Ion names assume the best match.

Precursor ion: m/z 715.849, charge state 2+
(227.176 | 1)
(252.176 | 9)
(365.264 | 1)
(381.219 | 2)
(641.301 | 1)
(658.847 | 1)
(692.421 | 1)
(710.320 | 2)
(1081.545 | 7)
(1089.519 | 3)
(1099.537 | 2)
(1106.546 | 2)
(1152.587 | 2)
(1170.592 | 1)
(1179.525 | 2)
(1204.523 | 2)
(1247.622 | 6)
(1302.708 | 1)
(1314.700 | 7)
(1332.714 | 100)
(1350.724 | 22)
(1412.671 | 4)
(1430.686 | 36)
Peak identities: 252.176: y(2); 381.219: y(3); 641.301: y(5); 1204.523: y(9); 227.176: b(2); 1179.525: b(9); 710.320: y(6)-H3PO4; 1106.546: y(9)-H3PO4; 692.421: b(6)-H3PO4; 1081.545: b(9)-H3PO4; 1152.587: b(10)-H3PO4; 1430.686: p
Leading candidate: LLSFR(+6.02)S(+79.97)MEEAR(+6.02), 0.70; else LLS(+79.97)FR(+6.02)SMEEAR(+6.02), 0.20
The site of the modification is ambiguous.
From protein: Zinc finger ZZ-type and EF-hand domain-containing protein 1 (ZZEF1, O43149) | Position in protein: 1535-1545 | Taxon: Homo sapiens

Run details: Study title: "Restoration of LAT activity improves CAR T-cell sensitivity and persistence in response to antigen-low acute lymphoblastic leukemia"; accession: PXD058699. Source species: Homo sapiens. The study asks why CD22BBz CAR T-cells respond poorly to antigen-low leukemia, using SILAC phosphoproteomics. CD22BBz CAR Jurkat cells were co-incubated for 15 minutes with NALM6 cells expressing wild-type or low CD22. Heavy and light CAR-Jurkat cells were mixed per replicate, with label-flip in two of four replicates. The sample was digested using trypsin. Acquisition was done on Q Exactive HF-X. Fragment m/z values are singly charged equivalents where a charge could be assigned, and as recorded otherwise.